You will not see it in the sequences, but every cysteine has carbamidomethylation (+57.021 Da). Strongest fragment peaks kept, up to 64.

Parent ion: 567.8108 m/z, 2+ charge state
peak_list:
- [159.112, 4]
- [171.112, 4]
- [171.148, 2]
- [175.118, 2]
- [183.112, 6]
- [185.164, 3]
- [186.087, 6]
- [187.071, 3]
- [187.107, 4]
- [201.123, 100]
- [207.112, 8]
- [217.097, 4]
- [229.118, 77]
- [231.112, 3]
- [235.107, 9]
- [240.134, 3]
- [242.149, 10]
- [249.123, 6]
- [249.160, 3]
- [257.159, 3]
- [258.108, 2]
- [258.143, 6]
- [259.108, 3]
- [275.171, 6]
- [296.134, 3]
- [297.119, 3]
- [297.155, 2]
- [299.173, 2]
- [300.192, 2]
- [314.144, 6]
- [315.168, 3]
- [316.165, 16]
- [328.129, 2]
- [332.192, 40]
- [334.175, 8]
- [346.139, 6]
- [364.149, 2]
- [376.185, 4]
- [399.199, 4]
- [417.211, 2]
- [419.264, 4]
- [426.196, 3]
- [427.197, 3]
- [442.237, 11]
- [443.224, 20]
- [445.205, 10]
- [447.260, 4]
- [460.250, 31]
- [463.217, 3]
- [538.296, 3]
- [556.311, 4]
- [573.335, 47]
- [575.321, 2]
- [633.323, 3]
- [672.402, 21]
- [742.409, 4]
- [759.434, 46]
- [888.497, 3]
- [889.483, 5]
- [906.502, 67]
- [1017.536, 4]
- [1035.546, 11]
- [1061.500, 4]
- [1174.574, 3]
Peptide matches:
  VEFSVIQGQK (0.99)
Mods: none | Theoretical neutral mass: 1133.6081 Da | Explained intensity: 86% | Backbone bonds with an ion: 8 of 9 | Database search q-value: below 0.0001 | Taxon: Pseudomonas aeruginosa | Precursor neutral mass: 1133.607 Da | Residues the ladder does not order: Q9-K10
Peak identities: 201.123 [a(2)+], 229.118 [b(2)+], 906.502 [y(8)+], 573.335 [y(5)+], 759.434 [y(7)+], 332.192 [y(3)+], 460.250 [y(4)+], 672.402 [y(6)+], 443.224 [y(4)-NH3+], 316.165 [internal FSV-H2O], 1035.546 [y(9)+], 442.237 [y(4)-H2O+], 445.205 [b(4)-H2O+], 235.107 [internal FS], 207.112 [internal FS-CO], 334.175 [internal FSV], 258.143 [y(2)-NH3+], 314.144 [internal QGQ], 346.139 [internal EFS-H2O], 186.087 [internal QG], 275.171 [y(2)+], 889.483 [y(8)-NH3+], 217.097 [internal FS-H2O], 1017.536 [y(9)-H2O+], 742.409 [y(7)-NH3+], 447.260 [internal FSVI], 556.311 [y(5)-NH3+], 376.185 [b(3)+], 187.107 [internal SV], 159.112 [internal SV-CO], 257.159 [y(2)-H2O+], 315.168 [y(3)-NH3+], 463.217 [b(4)+], 888.497 [y(8)-H2O+], 300.192 [internal SVI], 364.149 [internal EFS]
Probable second peptide in the scan: VAAGEAGGITQHIGAYHVETER (4+), giving 171.112 [b(2)+], 175.118 [y(1)+], 242.149 [b(3)+], 299.173 [b(4)+], 633.323 [y(5)+], 1061.500 [y(9)+], 1174.574 [y(10)+]

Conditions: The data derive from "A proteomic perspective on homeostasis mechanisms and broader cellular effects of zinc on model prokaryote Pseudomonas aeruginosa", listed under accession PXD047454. Organism(s): Pseudomonas aeruginosa PAO1. Sample conditions: material: cells; medium: M9 minimal medium; time: 16 h (mid-log phase). The protease here was trypsin. Acquisition instrument: Q Exactive.